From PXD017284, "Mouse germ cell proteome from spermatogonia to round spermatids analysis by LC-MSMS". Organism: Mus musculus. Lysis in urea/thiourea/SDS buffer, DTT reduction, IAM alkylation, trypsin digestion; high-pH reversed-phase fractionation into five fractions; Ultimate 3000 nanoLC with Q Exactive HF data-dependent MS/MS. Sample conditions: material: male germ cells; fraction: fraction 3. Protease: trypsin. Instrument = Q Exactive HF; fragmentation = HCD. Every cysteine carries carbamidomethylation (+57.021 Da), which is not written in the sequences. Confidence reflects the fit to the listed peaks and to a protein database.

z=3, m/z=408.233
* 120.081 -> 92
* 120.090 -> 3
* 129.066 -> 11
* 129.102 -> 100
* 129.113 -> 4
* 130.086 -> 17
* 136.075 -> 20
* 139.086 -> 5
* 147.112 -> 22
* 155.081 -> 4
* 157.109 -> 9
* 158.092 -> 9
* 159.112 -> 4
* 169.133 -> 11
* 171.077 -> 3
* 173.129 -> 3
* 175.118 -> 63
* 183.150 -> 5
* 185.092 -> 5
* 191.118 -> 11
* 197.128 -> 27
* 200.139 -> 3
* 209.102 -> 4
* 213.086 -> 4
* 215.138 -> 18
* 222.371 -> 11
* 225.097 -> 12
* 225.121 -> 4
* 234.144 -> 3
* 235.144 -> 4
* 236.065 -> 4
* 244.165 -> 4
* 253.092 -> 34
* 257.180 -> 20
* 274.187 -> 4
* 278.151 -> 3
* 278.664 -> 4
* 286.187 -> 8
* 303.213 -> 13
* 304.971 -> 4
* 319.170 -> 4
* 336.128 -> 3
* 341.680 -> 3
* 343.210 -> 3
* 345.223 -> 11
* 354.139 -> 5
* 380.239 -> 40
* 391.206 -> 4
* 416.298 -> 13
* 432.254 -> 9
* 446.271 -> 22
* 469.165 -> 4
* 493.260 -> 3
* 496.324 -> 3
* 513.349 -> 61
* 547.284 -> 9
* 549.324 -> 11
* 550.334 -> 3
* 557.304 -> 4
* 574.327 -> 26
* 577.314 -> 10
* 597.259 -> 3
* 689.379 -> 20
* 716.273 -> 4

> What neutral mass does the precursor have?
It is 1221.677 Da, since (m/z − 1.00728) × 3 gives that value.

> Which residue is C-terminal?
Arginine (R)

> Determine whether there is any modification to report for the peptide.
No modifications to list.

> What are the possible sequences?
DHTDKLPLKR (secure, 99%)

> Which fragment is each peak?
y1+	175.118
y4+	513.349
b2+	253.092
y4++	257.180
y2+	303.213
y3+	416.298
a2+	225.097
y1-NH3+	158.092
y1-H2O+	157.109
y2-NH3+	286.187
b3+	354.139
b4+	469.165
Imm-R	129.113
y3-NH3++	200.139
b3-H2O+	336.128
y4-NH3+	496.324
b5+	597.259

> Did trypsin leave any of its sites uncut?
2; cleavage was missed after K5 and K9.

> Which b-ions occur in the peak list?
b2, b3, b4 and b5.

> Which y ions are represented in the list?
y1, y2, y3 and y4.

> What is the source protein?
TATA box-binding protein-associated factor RNA polymerase I subunit C (Taf1c, Q6PDZ2), residues 785 to 794.